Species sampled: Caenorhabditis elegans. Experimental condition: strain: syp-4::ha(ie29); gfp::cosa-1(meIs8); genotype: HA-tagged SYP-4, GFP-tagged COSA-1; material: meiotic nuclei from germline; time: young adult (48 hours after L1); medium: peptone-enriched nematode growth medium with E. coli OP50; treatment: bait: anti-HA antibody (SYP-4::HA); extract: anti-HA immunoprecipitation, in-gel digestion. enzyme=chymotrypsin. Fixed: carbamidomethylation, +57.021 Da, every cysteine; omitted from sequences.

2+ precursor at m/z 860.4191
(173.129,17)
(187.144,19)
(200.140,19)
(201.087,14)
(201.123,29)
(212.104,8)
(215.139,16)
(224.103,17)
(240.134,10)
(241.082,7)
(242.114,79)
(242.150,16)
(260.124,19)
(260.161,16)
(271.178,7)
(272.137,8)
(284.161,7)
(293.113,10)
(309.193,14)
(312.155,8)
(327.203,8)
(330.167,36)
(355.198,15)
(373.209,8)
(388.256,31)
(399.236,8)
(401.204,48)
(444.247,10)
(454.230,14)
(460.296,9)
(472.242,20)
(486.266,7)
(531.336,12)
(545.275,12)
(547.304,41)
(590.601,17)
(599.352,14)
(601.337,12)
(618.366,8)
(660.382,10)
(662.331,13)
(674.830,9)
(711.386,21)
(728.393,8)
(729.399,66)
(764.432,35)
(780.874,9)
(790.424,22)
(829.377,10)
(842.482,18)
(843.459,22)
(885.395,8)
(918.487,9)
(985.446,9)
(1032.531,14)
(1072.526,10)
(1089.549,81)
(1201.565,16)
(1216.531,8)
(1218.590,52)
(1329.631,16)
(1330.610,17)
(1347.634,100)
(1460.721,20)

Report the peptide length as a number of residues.
15 amino acid residues.

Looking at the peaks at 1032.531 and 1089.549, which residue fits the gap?
The match is glycine (G): gap 57.018, residue mass 57.021.

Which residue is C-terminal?
L/I, that is, leucine or isoleucine.

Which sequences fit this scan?
ASTIEEGNQKDRCVL
Assignment confidence: 0.99
Competing matches: n/a

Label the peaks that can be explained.
y4	547.304
y5 +D	662.331
y6 +K	790.424
y7 +Q	918.487
y8 +N	1032.531
y9 +G	1089.549
y9 2+	545.275
y10 +E	1218.590
y11 +E	1347.634
y12 +I	1460.721
b3 +AST	260.124
b4 +I	373.209
b12	1329.631
y9-NH3	1072.526
y10-NH3	1201.565
y11-NH3	1330.610
b3-H2O	242.114
b4-H2O	355.198
int(TI-CO)	187.144
int(TI)	215.139
int(DR)	272.137

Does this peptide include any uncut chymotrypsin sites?
Zero missed sites.

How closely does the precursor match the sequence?
The theoretical m/z is 860.4202, which gives an error of -1.2 ppm.